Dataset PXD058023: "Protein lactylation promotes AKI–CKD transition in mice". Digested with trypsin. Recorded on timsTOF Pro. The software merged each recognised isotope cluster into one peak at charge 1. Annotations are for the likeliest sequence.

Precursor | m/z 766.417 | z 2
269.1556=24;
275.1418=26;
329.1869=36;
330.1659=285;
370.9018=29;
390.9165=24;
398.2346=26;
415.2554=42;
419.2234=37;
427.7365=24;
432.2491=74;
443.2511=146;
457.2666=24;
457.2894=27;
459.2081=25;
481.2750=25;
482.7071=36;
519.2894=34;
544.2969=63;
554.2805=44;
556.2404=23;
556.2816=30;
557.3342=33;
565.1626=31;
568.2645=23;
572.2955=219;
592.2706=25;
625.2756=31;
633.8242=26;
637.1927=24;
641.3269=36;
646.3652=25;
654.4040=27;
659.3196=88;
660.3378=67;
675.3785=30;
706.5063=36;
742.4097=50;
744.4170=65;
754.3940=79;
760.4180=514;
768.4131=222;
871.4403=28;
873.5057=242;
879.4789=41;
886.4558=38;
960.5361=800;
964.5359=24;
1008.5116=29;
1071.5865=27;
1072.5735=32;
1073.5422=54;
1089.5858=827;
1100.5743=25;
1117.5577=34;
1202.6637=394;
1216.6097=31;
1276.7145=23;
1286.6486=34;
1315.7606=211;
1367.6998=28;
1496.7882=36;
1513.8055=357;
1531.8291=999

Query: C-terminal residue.
K, that is, lysine.

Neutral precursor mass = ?
A neutral mass of 1530.819 Da follows from (m/z − 1.00728) × 2.

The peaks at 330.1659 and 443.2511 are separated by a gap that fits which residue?
Measured gap 113.0852 versus residue mass 113.0841: a match to leucine or isoleucine (L/I).

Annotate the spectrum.
432.2491 → y4
646.3652 → y5
760.4180 → y6
873.5057 → y7
960.5361 → y8
1089.5858 → y9
1202.6637 → y10
1315.7606 → y11
330.1659 → b3
443.2511 → b4
572.2955 → b5
659.3196 → b6
886.4558 → b8
1100.5743 → b9
1286.6486 → b11
742.4097 → y6-H2O
1071.5865 → y9-H2O
1072.5735 → y9-NH3
554.2805 → b5-H2O
641.3269 → b6-H2O
754.3940 → b7-H2O
1367.6998 → b12-H2O
415.2554 → a4
544.2969 → a5
1531.8291 → p

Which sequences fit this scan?
SELLESLNK[hydroxyisobutyryl]DAVK (high, 90%)

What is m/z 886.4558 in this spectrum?
The signal at m/z 886.4558 corresponds to b8, namely the first 8 residues (SELLESLN), charge 1+.